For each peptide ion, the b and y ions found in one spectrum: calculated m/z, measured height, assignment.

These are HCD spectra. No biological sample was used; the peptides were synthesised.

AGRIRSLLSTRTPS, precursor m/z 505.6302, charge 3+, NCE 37
648.3311 / 100 (y6)
203.1026 / 87 (y2)
761.4152 / 35 (y7)
277.6797 / 32 (b5^2+)
615.8619 / 27 (y11^2+)
561.2991 / 22 (y5)
528.3196 / 13 (b10^2+)
434.2798 / 11 (b8^2+)
559.3198 / 11 (y10^2+)
321.1957 / 10 (b6^2+)
874.4993 / 10 (y8)
961.5313 / 10 (y9)
285.1670 / 9 (b3)
304.1503 / 9 (y3)
106.0499 / 7 (y1)
129.0659 / 7 (b2)
377.7378 / 7 (b7^2+)
460.2514 / 3 (y4)

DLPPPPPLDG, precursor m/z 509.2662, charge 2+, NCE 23
191.0663 / 100 (y2)
229.1183 / 56 (b2)
789.4141 / 54 (y8)
714.3821 / 30 (b7)
326.1711 / 29 (b3)
692.3614 / 27 (y7)
595.3086 / 25 (y6)
520.2766 / 23 (b5)
617.3293 / 21 (b6)
423.2238 / 18 (b4)
498.2558 / 17 (y5)
827.4662 / 12 (b8)
401.2031 / 8 (y4)
304.1503 / 4 (y3)

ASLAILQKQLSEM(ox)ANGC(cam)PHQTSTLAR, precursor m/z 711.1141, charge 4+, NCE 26
343.1976 / 100 (b4)
706.8386 / 80 (y13^2+)
456.2816 / 60 (b5)
671.3201 / 60 (y12^2+)
888.3936 / 60 (y16^2+)
272.1605 / 40 (b3)
505.7725 / 40 (y9^2+)
614.2986 / 40 (y11^2+)
648.3675 / 40 (y6)
780.3563 / 40 (y14^2+)
796.0582 / 40 (y21^3+)
833.7529 / 40 (y22^3+)
836.4404 / 40 (b16^2+)
1010.5378 / 40 (y9)
175.1190 / 20 (y1)
689.3434 / 20 (b19^3+)
715.6774 / 20 (y19^3+)
758.3636 / 20 (y20^3+)
776.4261 / 20 (y7)
828.4054 / 20 (b23^3+)
857.4319 / 20 (y23^3+)

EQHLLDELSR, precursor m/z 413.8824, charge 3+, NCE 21
262.1510 / 100 (y2)
375.2350 / 82 (y3)
619.3046 / 50 (y5)
504.2776 / 43 (y4)
508.2514 / 14 (b4)
188.1212 / 9 (y3^2+)
175.1190 / 8 (y1)
395.1674 / 8 (b3)
310.1559 / 7 (y5^2+)
865.4050 / 7 (b7)
491.7694 / 5 (y8^2+)
621.3355 / 5 (b5)
736.3624 / 5 (b6)
368.6848 / 4 (b6^2+)
311.1714 / 3 (b5^2+)
433.2061 / 3 (b7^2+)
254.6293 / 2 (b4^2+)
732.3887 / 2 (y6)
252.6425 / 1 (y4^2+)
366.6980 / 1 (y6^2+)
555.7988 / 1 (y9^2+)

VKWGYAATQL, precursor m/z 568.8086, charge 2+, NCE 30
228.1707 / 100 (b2)
776.4090 / 74 (b7)
132.1019 / 61 (y1)
877.4567 / 52 (b8)
260.1605 / 49 (y2)
705.3719 / 44 (b6)
1005.5153 / 35 (b9)
414.2500 / 34 (b3)
361.2082 / 27 (y3)
909.4465 / 22 (y8)
439.2320 / 19 (b8^2+)
634.3348 / 19 (b5)
1037.5415 / 14 (y9)
503.2613 / 13 (b9^2+)
432.2453 / 11 (y4)
471.2714 / 10 (b4)
388.7081 / 7 (b7^2+)

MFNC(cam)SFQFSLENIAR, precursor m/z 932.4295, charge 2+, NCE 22
949.5101 / 100 (y8)
802.4418 / 96 (y7)
793.3750 / 87 (y13^2+)
1077.5687 / 72 (y9)
1311.6692 / 60 (y11)
1224.6372 / 44 (y10)
246.1561 / 38 (y2)
915.3488 / 36 (b7)
473.2831 / 35 (y4)
1471.6998 / 35 (y12)
1062.4172 / 34 (b8)
602.3256 / 32 (y5)
715.4097 / 29 (y6)
866.9092 / 21 (y14^2+)
1585.7428 / 21 (y13)
553.1898 / 20 (b4)
175.1190 / 19 (y1)
393.1591 / 19 (b3)
279.1162 / 12 (b2)
640.2218 / 9 (b5)
1391.5759 / 9 (b11)
359.2401 / 8 (y3)
1618.7029 / 7 (b13)
787.2902 / 6 (b6)

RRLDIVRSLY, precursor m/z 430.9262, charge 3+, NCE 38
271.1639 / 100 (b4^2+)
637.3668 / 34 (y5)
182.0812 / 29 (y1)
750.4509 / 27 (y6)
377.2401 / 18 (b6^2+)
157.1084 / 11 (b2^2+)
538.2984 / 10 (y4)
327.7059 / 9 (b5^2+)
455.2907 / 7 (b7^2+)
313.2095 / 4 (b2)
865.4778 / 3 (y7)
213.6504 / 2 (b3^2+)
295.1652 / 2 (y2)
753.4730 / 2 (b6)
978.5618 / 2 (y8)
541.3205 / 1 (b4)

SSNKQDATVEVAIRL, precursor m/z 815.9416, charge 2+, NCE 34
1086.6154 / 100 (y10)
1214.6740 / 87 (y11)
971.5884 / 59 (y9)
900.5513 / 39 (y8)
700.4352 / 25 (y6)
472.3242 / 23 (y4)
571.3926 / 23 (y5)
799.5036 / 23 (y7)
288.2030 / 18 (y2)
545.2678 / 16 (b5)
671.8881 / 13 (y12^2+)
1342.7689 / 11 (y12)
660.2947 / 10 (b6)
175.0713 / 7 (b2)
289.1143 / 7 (b3)
401.2871 / 7 (y3)
750.3943 / 5 (b14^2+)
728.9095 / 3 (y13^2+)
731.3318 / 3 (b7)
1456.8118 / 2 (y13)

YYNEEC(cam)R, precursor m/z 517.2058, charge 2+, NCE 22
707.2777 / 100 (y5)
327.1339 / 34 (b2)
870.3411 / 16 (y6)
593.2348 / 15 (y4)
464.1922 / 10 (y3)
435.6742 / 6 (y6^2+)
441.1768 / 6 (b3)
335.1496 / 5 (y2)
354.1425 / 3 (y5^2+)
570.2195 / 3 (b4)
175.1190 / 2 (y1)
699.2620 / 1 (b5)